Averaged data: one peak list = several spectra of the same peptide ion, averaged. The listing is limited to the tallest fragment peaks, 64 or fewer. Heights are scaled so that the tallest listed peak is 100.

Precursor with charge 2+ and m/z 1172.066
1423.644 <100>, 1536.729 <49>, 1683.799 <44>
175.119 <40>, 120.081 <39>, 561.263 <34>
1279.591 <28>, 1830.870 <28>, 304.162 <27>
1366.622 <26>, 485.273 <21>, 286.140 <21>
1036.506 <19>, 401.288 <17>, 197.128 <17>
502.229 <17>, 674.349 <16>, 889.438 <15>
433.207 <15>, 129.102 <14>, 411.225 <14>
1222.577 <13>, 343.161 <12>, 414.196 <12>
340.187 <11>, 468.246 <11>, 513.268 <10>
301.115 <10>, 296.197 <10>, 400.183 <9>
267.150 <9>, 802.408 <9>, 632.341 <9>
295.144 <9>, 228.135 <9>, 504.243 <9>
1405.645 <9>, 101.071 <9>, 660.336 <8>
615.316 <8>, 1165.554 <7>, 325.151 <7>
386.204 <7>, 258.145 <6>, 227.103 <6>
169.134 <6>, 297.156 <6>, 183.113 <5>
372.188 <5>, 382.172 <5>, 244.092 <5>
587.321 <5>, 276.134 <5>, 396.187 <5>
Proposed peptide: AGVDGLFFLGSGGEFSQLGAEER, 0.99
Mods: none
Calculated monoisotopic mass: 2342.1179 Da
Intensity explained: 79%
Source protein: Putative 2-dehydro-3-deoxy-D-gluconate aldolase YagE (yagE, P75682)
Protein's organism: Escherichia coli
Fragment assignments:
a2 101.071
Imm-F 120.081
y1 175.119
b3 228.135
internal GGE 244.092
internal LGS 258.145
internal FF-CO 267.150
internal DGL 286.140
internal FF 295.144
y2 304.162
b4-H2O 325.151
b4 343.161
a5 372.188
b5-H2O 382.172
internal SQLG 386.204
b5 400.183
y3 433.207
a6 485.273
y4 504.243
b6 513.268
y5 561.263
a7 632.341
b7 660.336
y6 674.349
y7 802.408
y8 889.438
y9 1036.506
y10 1165.554
y11 1222.577
y12 1279.591
y13 1366.622
y14-H2O 1405.645
y14 1423.644
y15 1536.729
y16 1683.799
y17 1830.870

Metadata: The biological source of the sample is Escherichia coli. Fragmentation technique: HCD.